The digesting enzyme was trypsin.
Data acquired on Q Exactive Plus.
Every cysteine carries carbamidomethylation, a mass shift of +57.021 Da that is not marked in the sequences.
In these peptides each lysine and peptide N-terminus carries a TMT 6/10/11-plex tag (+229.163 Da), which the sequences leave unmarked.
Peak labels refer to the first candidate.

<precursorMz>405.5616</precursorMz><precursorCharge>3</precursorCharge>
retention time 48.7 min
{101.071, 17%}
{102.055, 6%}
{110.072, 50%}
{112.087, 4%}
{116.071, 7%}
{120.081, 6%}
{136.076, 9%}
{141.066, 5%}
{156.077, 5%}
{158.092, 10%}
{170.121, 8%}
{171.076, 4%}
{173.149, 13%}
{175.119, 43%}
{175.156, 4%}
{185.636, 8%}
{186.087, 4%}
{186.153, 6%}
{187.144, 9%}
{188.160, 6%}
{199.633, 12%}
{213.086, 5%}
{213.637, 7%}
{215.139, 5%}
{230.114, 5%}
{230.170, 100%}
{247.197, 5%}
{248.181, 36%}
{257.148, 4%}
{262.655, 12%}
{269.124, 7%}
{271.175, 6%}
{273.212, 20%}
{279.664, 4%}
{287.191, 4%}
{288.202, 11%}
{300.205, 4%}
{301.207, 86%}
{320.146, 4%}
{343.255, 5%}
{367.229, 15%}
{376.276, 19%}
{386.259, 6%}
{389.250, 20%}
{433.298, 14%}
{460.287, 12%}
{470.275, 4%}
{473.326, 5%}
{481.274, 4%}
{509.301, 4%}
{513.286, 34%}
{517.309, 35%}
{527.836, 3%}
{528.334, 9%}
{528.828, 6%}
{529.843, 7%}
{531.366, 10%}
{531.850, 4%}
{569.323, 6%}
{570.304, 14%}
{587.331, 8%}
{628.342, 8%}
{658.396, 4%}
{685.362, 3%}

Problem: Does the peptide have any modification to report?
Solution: Negative.

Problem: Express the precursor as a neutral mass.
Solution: In daltons, 1213.663, from (m/z − 1.00728) × 3.

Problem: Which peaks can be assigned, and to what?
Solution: y1 +R 175.119, y2 +L 288.202, y3 +T 389.250, y4 +A 460.287, y5 +G 517.309, b1 +A 301.207, b3 +PD 513.286, b4 +G 570.304, y1-NH3 158.092, y2-NH3 271.175, y6-NH3 628.342, y7-NH3 685.362, a1 273.212, int GAT 230.114, immonium Q 101.071, immonium R-NH3 112.087, intact tag 230.170

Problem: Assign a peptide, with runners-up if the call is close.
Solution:
  APDGQGATLR (high)